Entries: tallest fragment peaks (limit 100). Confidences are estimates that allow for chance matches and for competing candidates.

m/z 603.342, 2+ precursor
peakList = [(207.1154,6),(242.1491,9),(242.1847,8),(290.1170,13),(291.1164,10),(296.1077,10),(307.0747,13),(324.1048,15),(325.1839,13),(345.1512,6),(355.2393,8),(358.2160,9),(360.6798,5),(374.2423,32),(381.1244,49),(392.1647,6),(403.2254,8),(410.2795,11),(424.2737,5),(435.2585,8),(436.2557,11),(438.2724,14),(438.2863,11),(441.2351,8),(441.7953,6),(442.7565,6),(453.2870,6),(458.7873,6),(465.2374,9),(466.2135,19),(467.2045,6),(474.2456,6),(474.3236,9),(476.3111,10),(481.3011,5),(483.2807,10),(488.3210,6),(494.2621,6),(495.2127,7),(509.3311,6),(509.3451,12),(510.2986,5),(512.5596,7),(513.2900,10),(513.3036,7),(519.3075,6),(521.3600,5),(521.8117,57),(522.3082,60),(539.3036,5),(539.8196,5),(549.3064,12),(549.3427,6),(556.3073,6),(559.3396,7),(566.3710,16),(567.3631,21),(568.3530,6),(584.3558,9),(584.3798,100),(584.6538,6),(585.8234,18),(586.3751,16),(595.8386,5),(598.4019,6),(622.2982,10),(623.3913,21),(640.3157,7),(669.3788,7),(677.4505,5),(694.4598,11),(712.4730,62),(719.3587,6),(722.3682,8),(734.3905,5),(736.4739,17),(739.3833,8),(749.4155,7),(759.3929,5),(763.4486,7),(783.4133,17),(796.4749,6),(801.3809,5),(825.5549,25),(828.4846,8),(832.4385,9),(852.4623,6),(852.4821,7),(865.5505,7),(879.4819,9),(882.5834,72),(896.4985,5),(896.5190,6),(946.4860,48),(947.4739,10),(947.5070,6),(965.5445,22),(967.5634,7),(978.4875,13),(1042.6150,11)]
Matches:
1. YC[Carbamidomethyl]GLKPINIK [99%]
Formula: C55H92N14O14S
Share of listed intensity explained: 41%
Neutral mass: 1204.669 Da
Order not shown by the fragments: I9-K10
What each peak is: a2 (296.1077) | b2 (324.1048) | y3 (374.2423) | b3 (381.1244) | PINI internal (438.2724) | y8++ (441.7953) | KPIN internal (453.2870) | b8-NH3++ (465.2374) | y9++ (521.8117) | y5 (584.3798) | y6 (712.4730) | b6 (719.3587) | y7 (825.5549) | b7 (832.4385) | y8-NH3 (865.5505) | y8 (882.5834) | b8 (946.4860) | y9 (1042.6150)

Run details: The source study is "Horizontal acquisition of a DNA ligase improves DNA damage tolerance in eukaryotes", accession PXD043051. Material from Adineta vaga was analysed. The sample: material: whole animal soluble protein extract. Enzyme: trypsin. Acquired on timsTOF Pro.